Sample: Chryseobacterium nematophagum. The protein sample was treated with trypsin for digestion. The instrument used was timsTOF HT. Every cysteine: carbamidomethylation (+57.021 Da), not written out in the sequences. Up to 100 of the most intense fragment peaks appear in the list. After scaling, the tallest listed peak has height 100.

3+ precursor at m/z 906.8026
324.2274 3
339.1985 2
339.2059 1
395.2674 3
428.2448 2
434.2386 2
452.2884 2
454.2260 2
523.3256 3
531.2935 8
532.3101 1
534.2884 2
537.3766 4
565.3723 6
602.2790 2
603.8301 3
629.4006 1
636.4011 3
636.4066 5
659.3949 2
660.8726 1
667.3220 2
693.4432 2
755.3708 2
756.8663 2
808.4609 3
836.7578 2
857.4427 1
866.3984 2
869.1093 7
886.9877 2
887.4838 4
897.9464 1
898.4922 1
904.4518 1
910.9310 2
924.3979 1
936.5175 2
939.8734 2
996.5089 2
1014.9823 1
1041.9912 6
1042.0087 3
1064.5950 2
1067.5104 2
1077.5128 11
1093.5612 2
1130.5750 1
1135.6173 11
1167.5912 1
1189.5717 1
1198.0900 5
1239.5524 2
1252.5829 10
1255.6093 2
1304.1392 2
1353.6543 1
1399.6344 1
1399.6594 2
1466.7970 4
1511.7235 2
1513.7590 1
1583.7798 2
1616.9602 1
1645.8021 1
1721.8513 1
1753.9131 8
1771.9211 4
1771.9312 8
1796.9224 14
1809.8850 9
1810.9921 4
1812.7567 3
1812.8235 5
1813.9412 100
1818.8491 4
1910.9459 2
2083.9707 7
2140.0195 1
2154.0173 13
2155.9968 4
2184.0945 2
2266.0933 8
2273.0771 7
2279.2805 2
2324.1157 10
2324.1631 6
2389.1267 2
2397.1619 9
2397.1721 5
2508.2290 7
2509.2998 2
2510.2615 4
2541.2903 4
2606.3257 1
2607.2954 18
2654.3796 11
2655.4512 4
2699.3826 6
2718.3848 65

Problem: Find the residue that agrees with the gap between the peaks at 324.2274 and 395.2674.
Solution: Spacing 71.0400 -> alanine (A), residue mass 71.0371.

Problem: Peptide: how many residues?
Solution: The peptide is 26 residues long.

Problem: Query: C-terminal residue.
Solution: That is lysine (K).

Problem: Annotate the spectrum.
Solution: 2718.38 prec+ | 2154.02 y20+ | 1077.51 y20++ | 1135.62 b12+ | 2324.12 y22+ | 1252.58 y11+ | 531.29 y5+ | 2508.23 y24+ | 869.11 y25+++ | 565.37 b6+ | 2324.16 b23-H2O+ | 1041.99 y19++ | 1198.09 y23++ | 636.41 b7+ | 2541.29 y25-CH4SO+ | 537.38 a6+ | 1466.80 b15+ | 395.27 b4+ | 324.23 b3+ | 523.33 internal PIAGIA | 808.46 b9+ | 452.29 b5+ | 1399.66 y12+ | 1583.78 y14+ | 936.52 b10+ | 659.39 y6+ | 1910.95 y17+ | 1067.51 y9+ | 693.44 b8+ | 434.24 y4+ | 756.87 y13++ | 836.76 y24+++ | 339.21 internal PIAG | 1189.57 y23-NH3++

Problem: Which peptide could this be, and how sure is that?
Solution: IPIAGIAGDQQAALFGQM[+15.9949]CTKPGMVK
Est. probability: 99%
Other possibilities: none close